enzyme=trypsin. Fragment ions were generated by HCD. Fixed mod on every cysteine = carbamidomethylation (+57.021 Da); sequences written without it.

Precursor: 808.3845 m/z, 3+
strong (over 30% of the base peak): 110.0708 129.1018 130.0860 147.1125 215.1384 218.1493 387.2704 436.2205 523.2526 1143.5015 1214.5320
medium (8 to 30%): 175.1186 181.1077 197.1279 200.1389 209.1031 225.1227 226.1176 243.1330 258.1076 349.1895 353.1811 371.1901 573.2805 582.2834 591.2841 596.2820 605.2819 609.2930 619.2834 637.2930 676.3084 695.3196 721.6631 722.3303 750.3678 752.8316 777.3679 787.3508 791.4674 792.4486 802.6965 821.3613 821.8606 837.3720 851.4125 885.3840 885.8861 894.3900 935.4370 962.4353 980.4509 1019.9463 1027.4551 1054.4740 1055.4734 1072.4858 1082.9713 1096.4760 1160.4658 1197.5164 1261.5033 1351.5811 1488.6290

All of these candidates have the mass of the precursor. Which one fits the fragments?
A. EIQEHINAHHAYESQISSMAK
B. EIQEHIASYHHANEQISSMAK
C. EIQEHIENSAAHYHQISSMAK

Which one? A, EIQEHINAHHAYESQISSMAK.

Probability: 99%
Labelled peaks: immonium H = 110.0708, y1-H2O = 129.1018, y1-NH3 = 130.0860, y1 = 147.1125, internal-AH-CO = 181.1077, y2-H2O = 200.1389, internal-AH = 209.1031, a2 = 215.1384, y2 = 218.1493, b2-H2O = 225.1227, b2 = 243.1330, internal-QE = 258.1076, y3 = 349.1895, b3-H2O = 353.1811, b3 = 371.1901, y4 = 436.2205, y5 = 523.2526, b10-H2O^2 = 596.2820, b10^2 = 605.2819, a5 = 609.2930, b5-H2O = 619.2834, b5 = 637.2930, y12^2 = 676.3084, b12^2 = 722.3303, b6 = 750.3678, prec-NH3^3 = 802.6965, b14-H2O^2 = 821.3613, b14-NH3^2 = 821.8606, y15^2 = 837.3720, y8 = 851.4125, b15-H2O^2 = 885.3840, b15-NH3^2 = 885.8861, b15^2 = 894.3900, b8 = 935.4370, y9 = 980.4509, b9-NH3 = 1055.4734, y11-NH3 = 1197.5164